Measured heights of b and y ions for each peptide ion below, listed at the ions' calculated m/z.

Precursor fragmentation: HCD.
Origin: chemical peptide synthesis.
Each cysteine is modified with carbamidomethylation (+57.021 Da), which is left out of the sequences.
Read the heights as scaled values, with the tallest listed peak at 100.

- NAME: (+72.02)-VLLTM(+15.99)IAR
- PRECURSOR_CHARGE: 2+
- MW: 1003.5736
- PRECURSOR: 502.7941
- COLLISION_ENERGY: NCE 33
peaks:
172.097 <12> "b1"
175.119 <20> "y1"
246.156 <11> "y2"
285.181 <53> "b2"
304.165 <10> "y5²⁺"
359.240 <16> "y3"
360.707 <4> "y6²⁺"
398.265 <5> "b3"
499.313 <3> "b4"
506.276 <22> "y4"
607.323 <100> "y5"
720.407 <59> "y6"
833.491 <16> "y7"

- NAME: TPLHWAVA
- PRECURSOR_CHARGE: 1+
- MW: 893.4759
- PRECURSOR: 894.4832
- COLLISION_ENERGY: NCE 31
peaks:
189.123 <5> "y2"
199.108 <6> "b2"
446.240 <6> "y4"
449.251 <100> "b4"
583.299 <44> "y5"
635.330 <64> "b5"
706.367 <98> "b6"
805.436 <55> "b7"

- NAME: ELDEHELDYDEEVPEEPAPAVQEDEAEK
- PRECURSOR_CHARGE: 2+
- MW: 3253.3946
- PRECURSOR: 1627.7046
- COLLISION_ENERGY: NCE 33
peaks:
624.262 <51> "b5"
753.305 <54> "b6"
981.416 <56> "b8"
1115.521 <91> "y10"
1259.506 <43> "b10"
1283.611 <48> "y12"
1517.591 <86> "b12"
1616.660 <79> "b13"
1638.749 <100> "y15"

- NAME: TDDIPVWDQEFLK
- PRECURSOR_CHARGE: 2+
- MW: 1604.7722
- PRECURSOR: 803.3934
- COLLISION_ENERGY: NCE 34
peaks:
147.113 <4> "y1"
217.082 <24> "b2"
260.197 <3> "y2"
332.109 <100> "b3"
390.200 <1> "y6²⁺"
407.265 <5> "y3"
445.193 <2> "b4"
532.774 <1> "y8²⁺"
536.308 <4> "y4"
542.246 <1> "b5"
581.301 <3> "y9²⁺"
664.366 <8> "y5"
779.393 <10> "y6"
965.473 <24> "y7"
1064.541 <8> "y8"
1161.594 <55> "y9"
1274.678 <1> "y10"
1389.705 <1> "y11"

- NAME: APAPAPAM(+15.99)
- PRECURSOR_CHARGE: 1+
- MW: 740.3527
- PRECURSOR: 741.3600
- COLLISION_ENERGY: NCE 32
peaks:
166.053 <11> "y1"
169.097 <19> "b2"
237.090 <10> "y2"
240.134 <19> "b3"
334.143 <100> "y3"
337.187 <23> "b4"
405.180 <8> "y4"
408.224 <28> "b5"
502.233 <43> "y5"
505.277 <2> "b6"
573.270 <6> "y6"
576.314 <3> "b7"
670.323 <4> "y7"

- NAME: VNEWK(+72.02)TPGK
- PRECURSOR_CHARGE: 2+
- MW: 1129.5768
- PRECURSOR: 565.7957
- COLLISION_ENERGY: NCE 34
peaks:
147.113 <13> "y1"
204.134 <16> "y2"
214.119 <34> "b2"
301.187 <100> "y3"
343.161 <14> "b3"
394.719 <2> "y6²⁺"
402.235 <44> "y4"
459.240 <2> "y7²⁺"
464.232 <3> "b7²⁺"
602.351 <37> "y5"
788.430 <39> "y6"
917.473 <30> "y7"
927.457 <6> "b7"
1031.516 <19> "y8"

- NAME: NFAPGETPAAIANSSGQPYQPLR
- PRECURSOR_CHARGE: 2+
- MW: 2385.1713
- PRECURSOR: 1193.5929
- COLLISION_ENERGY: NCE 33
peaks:
175.119 <16> "y1"
262.119 <48> "b2"
288.203 <3> "y2"
333.156 <40> "b3"
385.256 <40> "y3"
513.314 <12> "y4"
676.378 <3> "y5"
717.320 <6> "b7"
773.430 <67> "y6"
835.436 <4> "y16²⁺"
901.489 <6> "y7"
958.510 <14> "y8"
1027.519 <20> "y20²⁺"
1045.542 <17> "y9"
1132.575 <28> "y10"
1246.617 <36> "y11"
1317.655 <91> "y12"
1430.739 <34> "y13"
1501.776 <25> "y14"
1572.813 <13> "y15"
1669.866 <100> "y16"
1770.913 <12> "y17"
1899.956 <4> "y18"
1956.977 <3> "y19"